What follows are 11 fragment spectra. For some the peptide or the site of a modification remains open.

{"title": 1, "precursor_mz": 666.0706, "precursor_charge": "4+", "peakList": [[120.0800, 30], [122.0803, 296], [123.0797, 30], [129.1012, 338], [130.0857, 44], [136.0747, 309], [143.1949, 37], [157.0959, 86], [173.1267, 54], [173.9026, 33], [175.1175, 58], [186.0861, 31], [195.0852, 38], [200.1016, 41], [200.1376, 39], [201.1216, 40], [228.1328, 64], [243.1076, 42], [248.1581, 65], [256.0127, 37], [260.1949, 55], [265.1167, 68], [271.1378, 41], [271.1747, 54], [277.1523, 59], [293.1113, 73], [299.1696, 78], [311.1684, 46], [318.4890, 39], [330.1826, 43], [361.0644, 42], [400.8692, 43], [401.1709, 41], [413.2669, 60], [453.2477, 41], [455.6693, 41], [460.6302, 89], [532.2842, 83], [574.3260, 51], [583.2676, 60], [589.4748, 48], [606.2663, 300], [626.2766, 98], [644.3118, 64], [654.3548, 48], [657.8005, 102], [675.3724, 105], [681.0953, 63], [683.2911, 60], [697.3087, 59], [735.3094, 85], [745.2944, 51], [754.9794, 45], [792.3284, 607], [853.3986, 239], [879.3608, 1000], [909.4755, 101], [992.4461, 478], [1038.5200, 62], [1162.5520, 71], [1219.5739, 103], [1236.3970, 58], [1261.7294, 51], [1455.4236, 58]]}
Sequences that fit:
1. GVNPDEAVAYGAAVQGGILSGEGGDETK (prob. 90%)
Formula: C112H177N31O44; Share of listed intensity explained: 64%; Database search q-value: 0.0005
Identified fragments:
- 129.1012: a2
- 130.0857: y1-NH3
- 136.0747: imm(Y)
- 157.0959: b2
- 173.1267: int. LS-CO
- 186.0861: int. QG
- 200.1016: int. GAA
- 200.1376: int. VQ-CO
- 201.1216: int. LS
- 228.1328: int. VQ
- 243.1076: int. QGG
- 248.1581: y2
- 271.1378: b3
- 299.1696: int. AVQ
- 311.1684: int. VNP
- 583.2676: int. PDEAVA
- 606.2663: y6
- 683.2911: b7
- 735.3094: y7
- 792.3284: y8
- 853.3986: b9
- 879.3608: y9
- 992.4461: y10
- 1162.5520: y12
- 1219.5739: y13

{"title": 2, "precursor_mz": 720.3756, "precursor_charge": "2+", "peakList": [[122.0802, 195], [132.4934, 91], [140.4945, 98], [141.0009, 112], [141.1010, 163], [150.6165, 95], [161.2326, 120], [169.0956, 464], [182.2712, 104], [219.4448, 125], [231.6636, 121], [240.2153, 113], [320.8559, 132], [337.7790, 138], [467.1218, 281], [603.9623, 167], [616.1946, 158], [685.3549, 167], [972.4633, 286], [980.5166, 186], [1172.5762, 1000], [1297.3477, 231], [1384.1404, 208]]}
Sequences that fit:
1. APVSLDFETSVFK (prob. 90%)
Formula: C67H102N14O21; Share of listed intensity explained: 40%; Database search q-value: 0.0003; Source protein: Ketol-acid reductoisomerase, chloroplastic (At3g58610, Q05758)
Identified fragments:
- 141.1010: a2
- 169.0956: b2
- 972.4633: y8
- 1172.5762: y10

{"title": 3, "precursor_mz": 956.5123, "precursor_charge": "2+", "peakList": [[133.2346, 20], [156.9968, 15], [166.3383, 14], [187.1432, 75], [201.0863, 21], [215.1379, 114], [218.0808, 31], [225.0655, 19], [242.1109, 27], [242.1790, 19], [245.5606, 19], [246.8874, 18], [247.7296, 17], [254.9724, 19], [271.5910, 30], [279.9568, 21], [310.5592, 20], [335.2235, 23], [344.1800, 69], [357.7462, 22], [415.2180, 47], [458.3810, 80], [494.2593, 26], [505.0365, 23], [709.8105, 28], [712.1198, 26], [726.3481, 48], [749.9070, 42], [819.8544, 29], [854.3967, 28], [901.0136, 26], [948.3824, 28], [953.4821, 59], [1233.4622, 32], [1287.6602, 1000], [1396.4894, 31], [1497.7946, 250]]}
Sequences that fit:
1. TLEAPLPGSLSAVNNATTR (prob. 60%)
Identified fragments:
- 187.1432: a2
- 201.0863: int. EA
- 215.1379: b2
- 242.1109: int. PGS
- 344.1800: b3
- 415.2180: b4
- 494.2593: b5-H2O
- 1287.6602: y13
- 1497.7946: y15

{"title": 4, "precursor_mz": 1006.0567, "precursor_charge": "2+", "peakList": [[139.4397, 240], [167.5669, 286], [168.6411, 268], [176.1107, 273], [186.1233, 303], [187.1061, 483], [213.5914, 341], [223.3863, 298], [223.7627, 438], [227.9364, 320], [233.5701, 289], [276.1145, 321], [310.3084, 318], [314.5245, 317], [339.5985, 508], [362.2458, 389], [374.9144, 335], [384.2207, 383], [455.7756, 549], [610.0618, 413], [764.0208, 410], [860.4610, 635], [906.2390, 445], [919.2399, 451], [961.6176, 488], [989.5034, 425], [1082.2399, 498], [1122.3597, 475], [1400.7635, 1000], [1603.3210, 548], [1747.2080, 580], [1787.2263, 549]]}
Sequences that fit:
1. VNGLNLGLQLEEIQETLK (prob. 60%)
Identified fragments:
- 186.1233: a2
- 384.2207: b4
- 860.4610: y7
- 989.5034: y8
- 1400.7635: y12

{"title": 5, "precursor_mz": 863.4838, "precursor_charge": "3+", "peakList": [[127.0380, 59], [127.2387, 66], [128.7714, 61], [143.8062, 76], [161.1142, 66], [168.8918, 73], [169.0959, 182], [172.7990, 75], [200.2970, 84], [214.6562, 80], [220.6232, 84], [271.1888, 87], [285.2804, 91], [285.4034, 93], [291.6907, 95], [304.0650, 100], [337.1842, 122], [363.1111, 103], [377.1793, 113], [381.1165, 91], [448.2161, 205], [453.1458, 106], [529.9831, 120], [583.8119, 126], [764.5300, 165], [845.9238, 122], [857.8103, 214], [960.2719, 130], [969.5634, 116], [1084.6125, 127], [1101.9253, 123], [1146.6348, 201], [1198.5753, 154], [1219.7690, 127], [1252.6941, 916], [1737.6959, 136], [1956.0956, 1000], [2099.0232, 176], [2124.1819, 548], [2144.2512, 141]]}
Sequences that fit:
1. QPAPAPAPAPAPAAKPAPAPAPAPAPAPK (prob. 60%)
Identified fragments:
- 169.0959: int. PA
- 337.1842: int. PAPA
- 377.1793: b4-NH3
- 448.2161: b5-NH3
- 857.8103: parent-NH3+++
- 1084.6125: y12
- 1146.6348: y26++
- 1252.6941: y14
- 1956.0956: y22
- 2124.1819: y24

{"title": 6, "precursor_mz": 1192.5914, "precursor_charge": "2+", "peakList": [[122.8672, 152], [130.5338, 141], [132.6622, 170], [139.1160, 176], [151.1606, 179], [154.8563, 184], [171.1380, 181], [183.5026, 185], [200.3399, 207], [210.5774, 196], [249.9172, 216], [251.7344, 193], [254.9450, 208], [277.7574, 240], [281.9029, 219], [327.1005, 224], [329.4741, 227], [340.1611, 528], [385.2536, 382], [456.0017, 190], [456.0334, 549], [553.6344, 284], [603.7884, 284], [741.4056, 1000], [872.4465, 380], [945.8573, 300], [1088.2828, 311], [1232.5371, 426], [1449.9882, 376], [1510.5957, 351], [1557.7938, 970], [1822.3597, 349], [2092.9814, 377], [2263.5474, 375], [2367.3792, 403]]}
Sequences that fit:
1. ETAPQNSVVIIDMNMPMQPLR (prob. 90%)
Formula: C101H170N28O32S3; Share of listed intensity explained: 29%; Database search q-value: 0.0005
Identified fragments:
- 340.1611: int. PQN
- 385.2536: y3
- 741.4056: y6
- 872.4465: y7
- 1557.7938: y13

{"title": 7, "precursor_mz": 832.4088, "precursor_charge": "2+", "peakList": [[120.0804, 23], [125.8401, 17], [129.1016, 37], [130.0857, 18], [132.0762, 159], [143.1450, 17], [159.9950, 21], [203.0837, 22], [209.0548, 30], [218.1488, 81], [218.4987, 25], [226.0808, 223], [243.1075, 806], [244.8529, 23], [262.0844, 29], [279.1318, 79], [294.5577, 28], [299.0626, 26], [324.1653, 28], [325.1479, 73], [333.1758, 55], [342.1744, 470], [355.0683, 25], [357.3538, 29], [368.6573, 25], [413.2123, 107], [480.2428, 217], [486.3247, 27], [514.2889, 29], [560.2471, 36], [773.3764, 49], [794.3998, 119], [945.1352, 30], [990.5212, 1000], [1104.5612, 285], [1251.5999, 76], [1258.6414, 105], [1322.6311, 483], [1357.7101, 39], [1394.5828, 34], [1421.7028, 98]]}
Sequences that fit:
1. NQVAM[Oxidation]NPVNTVFDAK (prob. 99%)
Formula: C71H114N20O24S; Share of listed intensity explained: 86%; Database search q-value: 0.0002
Identified fragments:
- 120.0804: imm(F)
- 129.1016: y1-H2O
- 130.0857: y1-NH3
- 218.1488: y2
- 226.0808: b2-NH3
- 243.1075: b2
- 262.0844: int. M[Oxidation]N
- 324.1653: b3-H2O
- 325.1479: b3-NH3
- 333.1758: y3
- 342.1744: b3
- 413.2123: b4
- 480.2428: y4
- 560.2471: b5
- 794.3998: y7
- 990.5212: y9
- 1104.5612: y10
- 1251.5999: y11
- 1258.6414: y12-CH4SO
- 1322.6311: y12
- 1357.7101: y13-CH4SO
- 1421.7028: y13

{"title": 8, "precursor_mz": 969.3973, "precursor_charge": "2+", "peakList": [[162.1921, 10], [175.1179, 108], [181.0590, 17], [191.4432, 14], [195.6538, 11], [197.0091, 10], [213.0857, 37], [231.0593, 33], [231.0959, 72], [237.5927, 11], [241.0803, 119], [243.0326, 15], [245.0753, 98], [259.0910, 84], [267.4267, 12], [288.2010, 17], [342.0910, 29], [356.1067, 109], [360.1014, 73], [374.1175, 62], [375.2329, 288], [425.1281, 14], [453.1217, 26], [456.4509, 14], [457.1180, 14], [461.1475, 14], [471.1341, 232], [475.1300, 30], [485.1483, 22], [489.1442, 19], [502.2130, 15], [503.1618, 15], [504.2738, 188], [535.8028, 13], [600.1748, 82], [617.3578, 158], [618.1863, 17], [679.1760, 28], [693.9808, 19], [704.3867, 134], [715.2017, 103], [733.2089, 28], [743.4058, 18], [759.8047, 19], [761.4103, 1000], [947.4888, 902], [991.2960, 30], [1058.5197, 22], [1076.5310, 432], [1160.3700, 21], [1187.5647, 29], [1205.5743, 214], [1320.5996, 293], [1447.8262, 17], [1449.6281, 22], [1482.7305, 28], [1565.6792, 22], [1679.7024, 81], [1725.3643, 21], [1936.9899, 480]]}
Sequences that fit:
1. EEDDEDEEWGSLESLR (prob. 99%)
Formula: C79H116N20O37; Share of listed intensity explained: 85%; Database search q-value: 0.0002
Identified fragments:
- 175.1179: y1
- 231.0593: int. DD
- 231.0959: a2
- 241.0803: b2-H2O
- 245.0753: int. ED
- 259.0910: b2
- 288.2010: y2
- 342.0910: int. EDD-H2O
- 356.1067: b3-H2O
- 360.1014: int. EDD
- 374.1175: b3
- 375.2329: y3
- 461.1475: a4
- 471.1341: b4-H2O
- 475.1300: int. DDED
- 489.1442: b4
- 503.1618: int. EDEE
- 504.2738: y4
- 600.1748: b5-H2O
- 617.3578: y5
- 618.1863: b5
- 704.3867: y6
- 715.2017: b6-H2O
- 733.2089: b6
- 743.4058: y7-H2O
- 761.4103: y7
- 947.4888: y8
- 991.2960: b8
- 1058.5197: y9-H2O
- 1076.5310: y9
- 1187.5647: y10-H2O
- 1205.5743: y10
- 1320.5996: y11
- 1449.6281: y12
- 1679.7024: y14

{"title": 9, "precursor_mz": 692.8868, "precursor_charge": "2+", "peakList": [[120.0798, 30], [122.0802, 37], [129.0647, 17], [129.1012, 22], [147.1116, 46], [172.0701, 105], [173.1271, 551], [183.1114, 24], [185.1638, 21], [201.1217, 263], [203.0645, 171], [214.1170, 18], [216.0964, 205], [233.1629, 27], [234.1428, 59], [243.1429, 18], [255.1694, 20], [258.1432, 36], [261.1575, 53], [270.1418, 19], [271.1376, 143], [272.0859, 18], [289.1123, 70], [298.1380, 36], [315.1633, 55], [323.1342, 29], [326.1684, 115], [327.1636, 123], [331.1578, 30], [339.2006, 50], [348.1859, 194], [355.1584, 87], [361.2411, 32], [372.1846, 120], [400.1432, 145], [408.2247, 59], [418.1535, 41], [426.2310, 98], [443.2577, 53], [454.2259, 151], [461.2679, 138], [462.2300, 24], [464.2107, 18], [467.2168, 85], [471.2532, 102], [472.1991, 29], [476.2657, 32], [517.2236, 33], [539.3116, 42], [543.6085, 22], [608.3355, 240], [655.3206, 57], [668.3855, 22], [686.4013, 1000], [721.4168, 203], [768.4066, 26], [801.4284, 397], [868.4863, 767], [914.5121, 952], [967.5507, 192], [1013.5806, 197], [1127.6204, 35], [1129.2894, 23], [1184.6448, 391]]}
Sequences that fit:
1. SLGNVIDPLDTIK (prob. 99%)
Formula: C61H105N15O21; Share of listed intensity explained: 58%; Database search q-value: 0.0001
Identified fragments:
- 129.1012: y1-H2O
- 147.1116: y1
- 172.0701: int. GN
- 173.1271: a2
- 183.1114: b2-H2O
- 201.1217: b2
- 214.1170: int. NV
- 258.1432: b3
- 271.1376: int. GNV
- 326.1684: int. IDP
- 355.1584: b4-NH3
- 361.2411: y3
- 372.1846: b4
- 443.2577: a5
- 454.2259: b5-NH3
- 471.2532: b5
- 476.2657: y4
- 668.3855: y6-H2O
- 686.4013: y6
- 801.4284: y7
- 914.5121: y8
- 1013.5806: y9
- 1127.6204: y10
- 1184.6448: y11

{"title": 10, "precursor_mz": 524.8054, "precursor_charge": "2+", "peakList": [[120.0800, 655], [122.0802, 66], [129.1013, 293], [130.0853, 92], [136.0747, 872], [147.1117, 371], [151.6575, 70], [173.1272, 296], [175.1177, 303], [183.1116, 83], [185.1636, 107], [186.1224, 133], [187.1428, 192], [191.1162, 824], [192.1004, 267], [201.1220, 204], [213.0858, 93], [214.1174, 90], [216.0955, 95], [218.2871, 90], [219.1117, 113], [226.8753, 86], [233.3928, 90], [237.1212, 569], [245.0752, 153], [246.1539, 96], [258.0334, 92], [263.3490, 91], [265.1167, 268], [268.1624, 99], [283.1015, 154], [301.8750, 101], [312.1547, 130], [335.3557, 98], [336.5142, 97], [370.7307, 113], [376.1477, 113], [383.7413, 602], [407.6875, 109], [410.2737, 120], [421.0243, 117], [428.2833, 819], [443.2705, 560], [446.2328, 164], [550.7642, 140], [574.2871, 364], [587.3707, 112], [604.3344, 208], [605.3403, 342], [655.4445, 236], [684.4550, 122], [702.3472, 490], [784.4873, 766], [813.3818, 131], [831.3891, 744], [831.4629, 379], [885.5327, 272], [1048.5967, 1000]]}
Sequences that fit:
1. YTEVKPALK (prob. 99%)
Formula: C49H81N11O14; Share of listed intensity explained: 45%; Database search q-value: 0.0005
Identified fragments:
- 129.1013: y1-H2O
- 130.0853: y1-NH3
- 136.0747: imm(Y)
- 147.1117: y1
- 237.1212: a2
- 265.1167: b2
- 376.1477: b3-H2O
- 383.7413: y7-H2O++
- 410.2737: y4-H2O
- 428.2833: y4
- 443.2705: y8++
- 655.4445: y6
- 784.4873: y7
- 885.5327: y8
- 1048.5967: parent

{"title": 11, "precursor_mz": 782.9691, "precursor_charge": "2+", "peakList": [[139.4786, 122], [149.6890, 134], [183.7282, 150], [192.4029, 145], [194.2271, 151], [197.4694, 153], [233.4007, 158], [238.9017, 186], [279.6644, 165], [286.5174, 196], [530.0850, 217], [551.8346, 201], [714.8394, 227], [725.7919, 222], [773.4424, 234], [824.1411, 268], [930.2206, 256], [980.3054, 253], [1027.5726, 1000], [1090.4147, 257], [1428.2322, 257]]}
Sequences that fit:
1. LIPTLPPLNVSTTAK (prob. 60%)
Identified fragments:
- 1027.5726: y10

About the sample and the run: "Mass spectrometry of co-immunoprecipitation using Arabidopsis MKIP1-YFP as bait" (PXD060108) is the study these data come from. Sample: Arabidopsis thaliana. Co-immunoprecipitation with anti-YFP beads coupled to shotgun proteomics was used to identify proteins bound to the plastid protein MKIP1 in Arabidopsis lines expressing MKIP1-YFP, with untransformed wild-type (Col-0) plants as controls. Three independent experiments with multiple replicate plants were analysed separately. Soluble leaf proteins immunoprecipitated with anti-YFP µMACS beads; TCA precipitation, microwave trypsin digestion, optional Phoenix cleanup; nanoAcquity C18 90-min gradient, Q Exactive DDA top12 HCD; MaxQuant. Digest: trypsin. Tandem mass spectra were obtained on Q Exactive. Charge deconvolution was applied to those fragments whose charge was readable.